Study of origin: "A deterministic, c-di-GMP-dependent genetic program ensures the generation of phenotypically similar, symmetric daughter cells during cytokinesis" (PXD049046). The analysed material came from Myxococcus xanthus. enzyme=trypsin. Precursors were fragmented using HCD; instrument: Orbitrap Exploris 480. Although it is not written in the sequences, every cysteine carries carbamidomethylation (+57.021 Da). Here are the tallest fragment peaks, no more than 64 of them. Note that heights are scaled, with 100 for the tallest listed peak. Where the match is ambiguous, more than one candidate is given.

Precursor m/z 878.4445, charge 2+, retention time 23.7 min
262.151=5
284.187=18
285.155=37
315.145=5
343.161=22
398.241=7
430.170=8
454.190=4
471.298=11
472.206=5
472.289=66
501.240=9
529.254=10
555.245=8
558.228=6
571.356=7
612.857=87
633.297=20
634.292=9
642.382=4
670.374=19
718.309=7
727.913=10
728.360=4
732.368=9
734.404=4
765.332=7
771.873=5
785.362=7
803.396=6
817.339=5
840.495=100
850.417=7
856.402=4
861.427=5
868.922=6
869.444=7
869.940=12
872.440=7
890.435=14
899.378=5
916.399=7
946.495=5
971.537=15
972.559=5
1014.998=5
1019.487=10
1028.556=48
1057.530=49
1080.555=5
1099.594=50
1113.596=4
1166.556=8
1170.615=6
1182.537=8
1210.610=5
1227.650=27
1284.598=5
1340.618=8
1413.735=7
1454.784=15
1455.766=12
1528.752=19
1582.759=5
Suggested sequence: VQDWQAGMPTAVPVTR
Conf.: firm
Monoisotopic mass: 1754.8774 Da
Matched intensity: 46%
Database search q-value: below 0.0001
Measured neutral mass: 1754.874 Da
Fragment matches:
262.151=5 = ?
284.187=18 = ?
285.155=37 = ?
315.145=5 = internal-WQ
343.161=22 = b3
398.241=7 = ?
430.170=8 = internal-QDW
454.190=4 = ?
471.298=11 = ?
472.206=5 = ?
472.289=66 = y4
501.240=9 = ?
529.254=10 = ?
555.245=8 = ?
558.228=6 = internal-QDWQ
571.356=7 = y5
612.857=87 = ?
633.297=20 = ?
634.292=9 = ?
642.382=4 = ?
670.374=19 = ?
718.309=7 = ?
727.913=10 = ?
728.360=4 = ?
732.368=9 = ?
734.404=4 = ?
765.332=7 = ?
771.873=5 = ?
785.362=7 = b7
803.396=6 = ?
817.339=5 = ?
840.495=100 = y8
850.417=7 = ?
856.402=4 = ?
861.427=5 = ?
868.922=6 = ?
869.444=7 = prec-H2O^2
869.940=12 = prec-NH3^2
872.440=7 = ?
890.435=14 = ?
899.378=5 = b8-NH3
916.399=7 = b8
946.495=5 = ?
971.537=15 = y9
972.559=5 = ?
1014.998=5 = ?
1019.487=10 = ?
1028.556=48 = y10
1057.530=49 = ?
1080.555=5 = ?
1099.594=50 = y11
1113.596=4 = ?
1166.556=8 = ?
1170.615=6 = ?
1182.537=8 = ?
1210.610=5 = y12-NH3
1227.650=27 = y12
1284.598=5 = b12
1340.618=8 = ?
1413.735=7 = y13
1454.784=15 = ?
1455.766=12 = ?
1528.752=19 = y14
1582.759=5 = ?